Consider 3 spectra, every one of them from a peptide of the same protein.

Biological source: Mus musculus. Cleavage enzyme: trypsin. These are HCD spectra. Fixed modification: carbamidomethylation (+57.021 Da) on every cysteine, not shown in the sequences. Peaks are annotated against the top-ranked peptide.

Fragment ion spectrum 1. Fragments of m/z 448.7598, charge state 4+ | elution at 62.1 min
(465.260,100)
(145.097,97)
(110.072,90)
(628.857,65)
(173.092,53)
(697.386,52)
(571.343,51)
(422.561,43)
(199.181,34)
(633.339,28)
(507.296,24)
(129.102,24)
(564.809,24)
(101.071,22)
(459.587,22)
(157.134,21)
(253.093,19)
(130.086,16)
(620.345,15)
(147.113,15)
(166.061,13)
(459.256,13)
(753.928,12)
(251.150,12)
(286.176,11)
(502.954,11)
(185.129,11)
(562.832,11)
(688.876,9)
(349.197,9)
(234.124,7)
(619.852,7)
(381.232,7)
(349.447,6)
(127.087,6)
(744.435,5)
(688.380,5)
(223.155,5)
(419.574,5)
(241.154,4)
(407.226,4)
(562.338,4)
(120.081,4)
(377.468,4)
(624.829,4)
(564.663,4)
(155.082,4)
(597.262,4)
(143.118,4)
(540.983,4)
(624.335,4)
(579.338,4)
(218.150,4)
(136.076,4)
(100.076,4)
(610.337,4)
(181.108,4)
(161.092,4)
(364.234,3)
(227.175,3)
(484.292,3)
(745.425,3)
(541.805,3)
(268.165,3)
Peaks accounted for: 147.113 -> y1 +K, 218.150 -> y2 +A, 145.097 -> y3²⁺ +A, 744.435 -> y7, 571.343 -> y11²⁺, 381.232 -> y11³⁺, 628.857 -> y12²⁺ +D, 419.574 -> y12³⁺, 697.386 -> y13²⁺ +H, 465.260 -> y13³⁺, 753.928 -> y14²⁺ +I, 502.954 -> y14³⁺, 377.468 -> y14⁴⁺, 173.092 -> b2 +TA, 286.176 -> b3 +L, 129.102 -> y1-H2O, 130.086 -> y1-NH3, 562.338 -> y11-H2O²⁺, 562.832 -> y11-NH3²⁺, 619.852 -> y12-H2O²⁺, 620.345 -> y12-NH3²⁺, 688.380 -> y13-H2O²⁺, 688.876 -> y13-NH3²⁺, 155.082 -> b2-H2O, 268.165 -> b3-H2O, 633.339 -> b6-H2O, 157.134 -> AL-CO internal, 185.129 -> AL internal, 199.181 -> LI-CO internal, 223.155 -> IH-CO internal, 227.175 -> LI internal, 251.150 -> IH internal, 253.093 -> HD internal, 364.234 -> LIH internal, 110.072 -> imm(H)
Best match: TALIHDGLARGIREAAK - 99%

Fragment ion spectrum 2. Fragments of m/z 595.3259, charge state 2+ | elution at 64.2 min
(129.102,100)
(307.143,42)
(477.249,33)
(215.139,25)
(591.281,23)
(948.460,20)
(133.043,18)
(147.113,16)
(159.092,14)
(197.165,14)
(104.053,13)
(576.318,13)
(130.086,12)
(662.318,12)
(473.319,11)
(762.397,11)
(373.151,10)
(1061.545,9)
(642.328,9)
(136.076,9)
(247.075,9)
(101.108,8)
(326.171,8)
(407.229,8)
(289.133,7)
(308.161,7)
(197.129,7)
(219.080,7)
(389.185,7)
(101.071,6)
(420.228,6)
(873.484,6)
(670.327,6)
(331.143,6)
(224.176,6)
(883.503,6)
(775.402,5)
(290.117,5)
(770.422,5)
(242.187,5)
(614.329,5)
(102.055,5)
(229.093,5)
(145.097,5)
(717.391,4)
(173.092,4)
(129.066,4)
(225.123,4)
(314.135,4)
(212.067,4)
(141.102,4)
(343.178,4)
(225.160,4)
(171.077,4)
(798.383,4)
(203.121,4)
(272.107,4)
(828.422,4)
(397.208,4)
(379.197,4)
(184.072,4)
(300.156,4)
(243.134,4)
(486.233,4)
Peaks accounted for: 147.113 -> y1 +K, 307.143 -> y2 +C, 420.228 -> y3 +L, 477.249 -> y4 +G, 576.318 -> y5 +V, 762.397 -> y6 +W, 948.460 -> y8 +GE, 1061.545 -> y9 +L, 242.187 -> b2 +KL, 614.329 -> b5 +GEW, 770.422 -> b7 +VG, 883.503 -> b8 +L, 129.102 -> y1-H2O, 130.086 -> y1-NH3, 289.133 -> y2-H2O, 290.117 -> y2-NH3, 224.176 -> b2-H2O, 225.160 -> b2-NH3, 101.108 -> a1, 300.156 -> LGE internal, 331.143 -> GLC internal, 343.178 -> WVG internal, 373.151 -> GEW internal, 486.233 -> LGEW internal, 102.055 -> imm(E), 133.043 -> imm(C(cam)), 159.092 -> imm(W)
Best match: KLGEWVGLCK - 99%

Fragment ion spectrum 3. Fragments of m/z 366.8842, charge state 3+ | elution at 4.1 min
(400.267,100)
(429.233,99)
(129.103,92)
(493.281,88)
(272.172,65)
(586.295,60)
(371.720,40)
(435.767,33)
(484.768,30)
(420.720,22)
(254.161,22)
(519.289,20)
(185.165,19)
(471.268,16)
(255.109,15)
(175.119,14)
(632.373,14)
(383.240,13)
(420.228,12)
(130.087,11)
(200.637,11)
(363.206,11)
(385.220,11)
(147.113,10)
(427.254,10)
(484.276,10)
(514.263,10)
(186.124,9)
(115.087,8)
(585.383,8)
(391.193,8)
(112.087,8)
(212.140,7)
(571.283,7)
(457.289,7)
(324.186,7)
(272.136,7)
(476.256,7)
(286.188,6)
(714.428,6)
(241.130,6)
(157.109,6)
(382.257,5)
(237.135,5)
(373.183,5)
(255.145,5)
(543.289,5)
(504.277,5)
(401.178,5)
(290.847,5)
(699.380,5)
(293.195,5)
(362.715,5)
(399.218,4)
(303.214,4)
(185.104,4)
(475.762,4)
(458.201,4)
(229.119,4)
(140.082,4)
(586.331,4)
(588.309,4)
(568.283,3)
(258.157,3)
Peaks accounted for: 147.113 -> y1 +K, 303.214 -> y2 +R, 400.267 -> y3 +P, 200.637 -> y3²⁺, 585.383 -> y5 +GK, 293.195 -> y5²⁺, 714.428 -> y6 +E, 435.767 -> y7²⁺ +R, 290.847 -> y7³⁺, 493.281 -> y8²⁺ +D, 229.119 -> b2 +ID, 385.220 -> b3 +R, 514.263 -> b4 +E, 571.283 -> b5 +G, 699.380 -> b6 +K, 129.103 -> y1-H2O, 130.087 -> y1-NH3, 286.188 -> y2-NH3, 382.257 -> y3-H2O, 383.240 -> y3-NH3, 427.254 -> y7-NH3²⁺, 484.276 -> y8-H2O²⁺, 484.768 -> y8-NH3²⁺, 543.289 -> a5, 401.178 -> DRE internal, 458.201 -> DREG internal, 471.268 -> REGK internal, 112.087 -> imm(R-NH3)
Best match: IDREGKPRK - 99%

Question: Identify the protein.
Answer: Small ribosomal subunit protein eS12 (Rps12, P63323).

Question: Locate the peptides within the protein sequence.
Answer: TALIHDGLARGIREAAK (24-40), KLGEWVGLCK (84-93), IDREGKPRK (94-102).

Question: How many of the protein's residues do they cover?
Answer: 27% of the sequence (36 out of 132 residues).